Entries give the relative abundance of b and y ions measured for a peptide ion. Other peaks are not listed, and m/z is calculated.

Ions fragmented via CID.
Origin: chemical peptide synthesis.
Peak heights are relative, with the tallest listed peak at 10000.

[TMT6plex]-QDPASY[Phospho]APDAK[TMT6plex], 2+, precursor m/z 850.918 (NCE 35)
x=473.256 y=10000 <b2>
x=1228.581 y=6802 <y9>
x=447.313 y=4299 <y2>
x=1254.524 y=2400 <b9>
x=659.393 y=1400 <y4>
x=1131.528 y=1300 <y8>
x=358.229 y=1000 <b1>
x=1042.444 y=800 <b7>
x=376.276 y=600 <y1>
x=641.346 y=600 <b4>
x=730.430 y=500 <y5>
x=1060.491 y=500 <y7>
x=1325.561 y=400 <b10>
x=1343.608 y=300 <y10>
x=973.459 y=200 <y6>
x=562.340 y=100 <y3>
x=570.308 y=100 <b3>
x=728.378 y=100 <b5>
x=971.407 y=100 <b6>

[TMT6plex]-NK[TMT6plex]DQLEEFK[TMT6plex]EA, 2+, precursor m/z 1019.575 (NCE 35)
x=816.498 y=10000 <b3>
x=975.051 y=7349 <b10++>
x=910.530 y=4578 <b9++>
x=1222.652 y=3252 <y8>
x=723.424 y=1927 <y4>
x=852.466 y=1687 <y5>
x=944.557 y=1566 <b4>
x=1186.683 y=1445 <b6>
x=1315.726 y=1445 <b7>
x=701.471 y=1205 <b2>
x=576.355 y=1085 <y3>
x=981.509 y=1085 <y6>
x=1462.794 y=964 <b8>
x=847.972 y=844 <y10++>
x=1057.641 y=723 <b5>
x=1337.679 y=723 <y9>
x=1094.593 y=602 <y7>
x=658.367 y=361 <b7++>
x=731.901 y=361 <b8++>
x=344.213 y=241 <b1>
x=529.324 y=241 <b5++>
x=611.829 y=241 <y8++>
x=426.737 y=120 <y5++>
x=669.343 y=120 <y9++>
x=1694.937 y=120 <y10>

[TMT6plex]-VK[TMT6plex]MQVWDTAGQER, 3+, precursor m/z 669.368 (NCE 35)
x=473.301 y=10000 <b4++>
x=522.836 y=9106 <b5++>
x=661.326 y=8062 <y6>
x=916.492 y=5820 <b12++>
x=962.433 y=4775 <y8>
x=615.875 y=3879 <b6++>
x=839.433 y=3879 <y12++>
x=673.389 y=3730 <b7++>
x=776.353 y=3433 <y7>
x=851.971 y=3135 <b11++>
x=787.942 y=2986 <b10++>
x=409.272 y=2090 <b3++>
x=723.913 y=2090 <b8++>
x=343.752 y=1791 <b2++>
x=759.431 y=1791 <b9++>
x=1061.501 y=1642 <y9>
x=560.279 y=1493 <y5>
x=489.242 y=1343 <y4>
x=329.239 y=1194 <b1>
x=1189.560 y=1194 <y10>
x=1044.664 y=1045 <b5>
x=945.596 y=895 <b4>
x=686.497 y=597 <b2>
x=817.537 y=597 <b3>
x=595.283 y=298 <y10++>
x=1320.600 y=298 <y11>
x=304.162 y=149 <y2>
x=432.220 y=149 <y3>
x=481.720 y=149 <y8++>
x=531.254 y=149 <y9++>
x=1230.743 y=149 <b6>
x=1345.770 y=149 <b7>

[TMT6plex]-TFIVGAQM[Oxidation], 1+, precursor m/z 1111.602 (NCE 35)
x=946.556 y=10000 <b7>
x=690.439 y=6802 <b4>
x=818.497 y=6099 <b6>
x=591.370 y=4399 <b3>
x=747.460 y=2600 <b5>
x=478.286 y=1801 <b2>
x=781.391 y=400 <y7>
x=331.218 y=200 <b1>
x=521.239 y=200 <y5>
x=634.323 y=200 <y6>

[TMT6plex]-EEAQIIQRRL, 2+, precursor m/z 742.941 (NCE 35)
x=677.394 y=10000 <b9++>
x=563.838 y=2300 <y9++>
x=685.447 y=1600 <y5>
x=488.255 y=1100 <b2>
x=687.351 y=1100 <b4>
x=997.627 y=800 <y8>
x=800.435 y=700 <b5>
x=1197.679 y=700 <b8>
x=359.213 y=600 <b1>
x=499.317 y=600 <y8++>
x=444.304 y=500 <y3>
x=599.343 y=500 <b8++>
x=913.519 y=400 <b6>
x=1126.669 y=400 <y9>
x=559.292 y=300 <b3>
x=1041.578 y=300 <b7>
x=288.203 y=200 <y2>
x=343.227 y=200 <y5++>
x=572.363 y=200 <y4>
x=463.798 y=100 <y7++>
x=798.531 y=100 <y6>
x=926.589 y=100 <y7>

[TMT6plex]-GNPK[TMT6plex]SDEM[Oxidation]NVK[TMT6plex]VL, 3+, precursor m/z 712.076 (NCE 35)
x=529.306 y=10000 <b6++>
x=593.827 y=1400 <b7++>
x=1077.618 y=1300 <y7>
x=588.428 y=900 <y3>
x=667.345 y=900 <b8++>
x=867.497 y=900 <y11++>
x=948.575 y=800 <y6>
x=773.900 y=600 <b10++>
x=401.235 y=500 <b2>
x=724.366 y=400 <b9++>
x=801.540 y=400 <y5>
x=428.276 y=300 <b4++>
x=471.792 y=300 <b5++>
x=474.791 y=300 <y6++>
x=687.497 y=300 <y4>
x=924.519 y=300 <y12++>
x=287.192 y=200 <b1>
x=596.826 y=100 <y8++>
x=640.342 y=100 <y9++>
x=1057.604 y=100 <b6>

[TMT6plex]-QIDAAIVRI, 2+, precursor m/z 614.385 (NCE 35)
x=586.340 y=10000 <b3>
x=642.430 y=8335 <y6>
x=548.837 y=5835 <b8++>
x=841.498 y=1666 <b6>
x=358.229 y=1389 <b1>
x=500.355 y=1389 <y4>
x=728.414 y=1389 <b5>
x=870.541 y=1389 <y8>
x=471.313 y=833 <b2>
x=571.393 y=833 <y5>
x=757.457 y=833 <y7>
x=940.567 y=833 <b7>
x=387.271 y=278 <y3>
x=657.377 y=278 <b4>

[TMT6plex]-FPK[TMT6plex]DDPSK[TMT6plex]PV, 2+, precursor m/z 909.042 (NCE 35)
x=756.482 y=10000 <y5>
x=1061.603 y=9600 <b5>
x=801.977 y=5098 <b8++>
x=720.927 y=3301 <y9++>
x=946.576 y=3101 <b4>
x=871.509 y=2100 <y6>
x=1440.846 y=1100 <y9>
x=831.549 y=1000 <b3>
x=377.239 y=600 <b1>
x=531.305 y=500 <b5++>
x=850.503 y=400 <b9++>
x=572.397 y=300 <y3>
x=659.429 y=300 <y4>
x=986.536 y=200 <y7>
x=474.291 y=100 <b2>
x=579.832 y=100 <b6++>
x=1245.688 y=100 <b7>

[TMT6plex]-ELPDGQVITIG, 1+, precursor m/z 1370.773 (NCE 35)
x=1081.609 y=10000 <b8>
x=968.525 y=7998 <b7>
x=684.377 y=7798 <b4>
x=1295.741 y=6201 <b10>
x=1182.657 y=5898 <b9>
x=869.457 y=5498 <b6>
x=472.297 y=1801 <b2>
x=741.398 y=900 <b5>
x=899.483 y=600 <y9>
x=1012.567 y=600 <y10>
x=569.350 y=100 <b3>

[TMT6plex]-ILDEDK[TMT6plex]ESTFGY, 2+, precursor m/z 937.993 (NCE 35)
x=815.435 y=10000 <b5>
x=1060.551 y=9502 <y7>
x=571.365 y=8398 <b3>
x=847.456 y=7700 <b11++>
x=1304.621 y=6401 <y9>
x=818.945 y=5400 <b10++>
x=651.371 y=4600 <b7++>
x=745.411 y=4399 <b9++>
x=1532.732 y=2900 <y11>
x=694.887 y=2400 <b8++>
x=1419.648 y=1899 <y10>
x=1175.578 y=1600 <y8>
x=343.254 y=1500 <b1>
x=456.338 y=1400 <b2>
x=700.408 y=1400 <b4>
x=586.850 y=1000 <b6++>
x=1301.735 y=500 <b7>
x=487.219 y=300 <y4>
x=1172.693 y=300 <b6>
x=574.251 y=200 <y5>
x=1388.767 y=200 <b8>
x=703.293 y=100 <y6>
x=1489.815 y=100 <b9>

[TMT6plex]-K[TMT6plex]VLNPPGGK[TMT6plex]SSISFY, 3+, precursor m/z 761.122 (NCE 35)
x=684.872 y=10000 <y11++>
x=913.624 y=6299 <b4>
x=457.315 y=4199 <b4++>
x=505.842 y=2000 <b5++>
x=400.294 y=1801 <b3++>
x=1368.736 y=1700 <y11>
x=1271.683 y=1300 <y10>
x=343.752 y=1000 <b2++>
x=636.345 y=1000 <y10++>
x=799.581 y=1000 <b3>
x=686.497 y=900 <b2>
x=587.428 y=700 <b1>
x=933.593 y=700 <b12++>
x=294.218 y=600 <b1++>
x=877.051 y=600 <b11++>
x=977.109 y=600 <b13++>
x=1174.631 y=600 <y9>
x=790.019 y=400 <b9++>
x=329.150 y=300 <y2>
x=582.879 y=300 <b7++>
x=1482.779 y=300 <y12>
x=559.308 y=200 <y8++>
x=703.330 y=200 <y6>
x=741.893 y=200 <y12++>
x=798.435 y=200 <y13++>
x=833.535 y=200 <b10++>
x=1050.643 y=200 <b14++>
x=1117.609 y=200 <y8>
x=529.266 y=100 <y4>
x=611.390 y=100 <b8++>
x=1060.588 y=100 <y7>

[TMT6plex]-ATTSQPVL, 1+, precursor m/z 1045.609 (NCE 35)
x=718.393 y=10000 <b5>
x=914.514 y=4299 <b7>
x=590.335 y=1400 <b4>
x=503.303 y=800 <b3>
x=815.446 y=700 <b6>
x=402.255 y=500 <b2>
x=301.207 y=100 <b1>

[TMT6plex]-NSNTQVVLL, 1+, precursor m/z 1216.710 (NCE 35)
x=972.531 y=10000 <b7>
x=1085.615 y=9199 <b8>
x=873.463 y=6201 <b6>
x=774.394 y=3401 <b5>
x=646.336 y=600 <b4>
x=545.288 y=500 <b3>
x=431.245 y=100 <b2>

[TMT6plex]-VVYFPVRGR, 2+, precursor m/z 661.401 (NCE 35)
x=738.439 y=10000 <b4>
x=584.363 y=9399 <y5>
x=329.239 y=9302 <b1>
x=428.307 y=8198 <b2>
x=993.563 y=7798 <y8>
x=591.370 y=7598 <b3>
x=894.494 y=6602 <y7>
x=545.834 y=4700 <b7++>
x=574.345 y=4299 <b8++>
x=731.431 y=3999 <y6>
x=1147.682 y=3701 <b8>
x=934.560 y=2700 <b6>
x=1090.661 y=2500 <b7>
x=232.140 y=1100 <y2>
x=497.285 y=1000 <y8++>
x=487.310 y=700 <y4>
x=835.492 y=500 <b5>
x=388.242 y=400 <y3>
x=447.751 y=400 <y7++>
x=292.685 y=200 <y5++>
x=244.159 y=100 <y4++>